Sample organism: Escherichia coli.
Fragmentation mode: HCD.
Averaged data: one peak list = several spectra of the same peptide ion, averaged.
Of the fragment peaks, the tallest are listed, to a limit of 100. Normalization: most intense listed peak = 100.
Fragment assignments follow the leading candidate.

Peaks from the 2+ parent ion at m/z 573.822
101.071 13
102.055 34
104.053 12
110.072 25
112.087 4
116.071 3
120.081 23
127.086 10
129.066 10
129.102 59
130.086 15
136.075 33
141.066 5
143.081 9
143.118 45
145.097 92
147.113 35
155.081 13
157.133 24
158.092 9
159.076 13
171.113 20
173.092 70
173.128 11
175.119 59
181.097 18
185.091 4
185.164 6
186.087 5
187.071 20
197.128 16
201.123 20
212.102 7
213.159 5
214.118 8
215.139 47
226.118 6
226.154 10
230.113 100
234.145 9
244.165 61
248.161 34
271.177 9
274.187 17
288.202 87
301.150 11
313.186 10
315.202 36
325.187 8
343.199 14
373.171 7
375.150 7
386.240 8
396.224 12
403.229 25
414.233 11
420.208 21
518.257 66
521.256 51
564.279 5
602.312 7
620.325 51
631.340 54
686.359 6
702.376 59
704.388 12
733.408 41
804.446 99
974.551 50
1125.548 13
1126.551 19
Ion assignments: 147.113 = y1 +K, 248.161 = y2 +T, 420.208 = y4 +GD, 521.256 = y5 +T, 620.325 = y6 +V, 733.408 = y7 +I, 804.446 = y8 +A, 974.551 = y10 +GI, 173.092 = b2 +TA, 230.113 = b3 +G, 343.199 = b4 +I, 414.233 = b5 +A, 129.102 = y1-H2O, 130.086 = y1-NH3, 602.312 = y6-H2O, 155.081 = b2-H2O, 212.102 = b3-H2O, 325.187 = b4-H2O, 396.224 = b5-H2O, 145.097 = a2, 315.202 = a4, 386.240 = a5, 313.186 = AGIA internal, 373.171 = VTGD internal, 375.150 = TGDT internal
Best match: TAGIAIVTGDTK
Chance of being right: 99%
Competing matches: -
Mods: none
Theoretical neutral mass: 1145.6292 Da